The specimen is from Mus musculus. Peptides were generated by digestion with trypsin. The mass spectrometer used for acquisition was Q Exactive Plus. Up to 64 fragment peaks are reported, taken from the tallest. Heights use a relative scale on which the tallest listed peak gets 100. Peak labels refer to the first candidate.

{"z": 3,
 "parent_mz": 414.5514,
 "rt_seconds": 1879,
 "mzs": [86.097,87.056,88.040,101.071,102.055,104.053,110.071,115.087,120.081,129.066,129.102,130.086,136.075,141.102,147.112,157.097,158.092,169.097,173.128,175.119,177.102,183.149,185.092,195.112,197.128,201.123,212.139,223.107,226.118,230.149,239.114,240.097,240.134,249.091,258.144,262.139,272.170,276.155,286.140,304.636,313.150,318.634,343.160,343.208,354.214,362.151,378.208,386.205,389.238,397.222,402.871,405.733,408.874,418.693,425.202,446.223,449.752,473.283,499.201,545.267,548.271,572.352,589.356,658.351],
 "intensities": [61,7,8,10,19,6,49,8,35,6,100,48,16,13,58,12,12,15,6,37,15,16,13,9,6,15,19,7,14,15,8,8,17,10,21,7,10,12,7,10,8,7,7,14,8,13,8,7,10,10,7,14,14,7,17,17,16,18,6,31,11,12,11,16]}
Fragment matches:
y1	147.112
y2	276.155
y3	389.238
y5	589.356
b2	258.144
b9++	548.271
y1-H2O	129.102
y1-NH3	130.086
b2-H2O	240.134
b3-H2O++	185.092
b4-NH3	499.201
b5-NH3++	318.634
b6-NH3++	362.151
b7-NH3++	418.693
a2	230.149
p-NH3+++	408.874
imm(L/I)	86.097
imm(E)	102.055
imm(H)	110.071
Peptide: KEEEHSLLEK
How sure: 0.99
Modifications: none
Matched intensity: 47%
Cleavages seen: 5 of 9
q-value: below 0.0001
Protein: Nephrocystin-1 (Nphp1, Q9QY53)
Organism: Mus musculus
Precursor neutral mass: 1240.632 Da